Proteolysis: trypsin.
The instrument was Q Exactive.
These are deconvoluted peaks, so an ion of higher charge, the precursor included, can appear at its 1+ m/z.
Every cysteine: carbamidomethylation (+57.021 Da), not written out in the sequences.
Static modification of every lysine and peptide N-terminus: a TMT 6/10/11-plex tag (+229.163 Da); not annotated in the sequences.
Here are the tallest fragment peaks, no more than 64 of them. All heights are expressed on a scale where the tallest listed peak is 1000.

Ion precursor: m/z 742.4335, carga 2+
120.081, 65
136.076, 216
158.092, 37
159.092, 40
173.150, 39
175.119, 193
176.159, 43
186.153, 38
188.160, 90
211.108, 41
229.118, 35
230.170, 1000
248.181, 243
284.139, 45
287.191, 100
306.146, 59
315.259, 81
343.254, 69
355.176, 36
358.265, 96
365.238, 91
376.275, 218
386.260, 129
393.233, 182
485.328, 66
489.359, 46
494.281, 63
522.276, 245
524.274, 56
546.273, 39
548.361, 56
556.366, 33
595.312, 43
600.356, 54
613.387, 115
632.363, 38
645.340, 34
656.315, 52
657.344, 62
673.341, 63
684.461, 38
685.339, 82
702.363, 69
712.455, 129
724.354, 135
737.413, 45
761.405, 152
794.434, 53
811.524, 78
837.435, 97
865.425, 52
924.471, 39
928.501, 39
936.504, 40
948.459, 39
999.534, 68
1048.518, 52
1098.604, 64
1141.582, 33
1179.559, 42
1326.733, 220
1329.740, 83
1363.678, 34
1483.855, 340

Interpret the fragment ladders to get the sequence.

The precursor ion at m/z 742.4335 carries charge 2+, so its neutral mass is 1482.852 Da.

We read the b series from the N-terminus, starting from a proton (1.007):
b1 393.233: +392.226 = Y with the terminal +229.16
b2 524.274: +131.041 = M
b3 595.312: +71.038 = A
b4 724.354: +129.042 = E
b5 837.435: +113.081 = L/I
b6 936.504: +99.069 = V
Last b ion to whole peptide (MH+, less water): 529.35 = a gap, left open

What the steps support is YMAELV[529.35]; they leave the rest open. Any L could be I.

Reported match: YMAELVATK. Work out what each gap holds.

529.35: ATK[TMT6plex], 529.343 by calculation
The whole peptide comes to 1482.852 Da, against 1482.852 measured.

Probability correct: 0.99
Interpreted peaks: 136.076 = imm. Y; 230.170 = intact tag; 358.265 = y1-H2O; 365.238 = a1; 376.275 = y1; 393.233 = b1; 524.274 = b2; 548.361 = y3; 595.312 = b3; 724.354 = b4; 837.435 = b5; 936.504 = b6; 1483.855 = precursor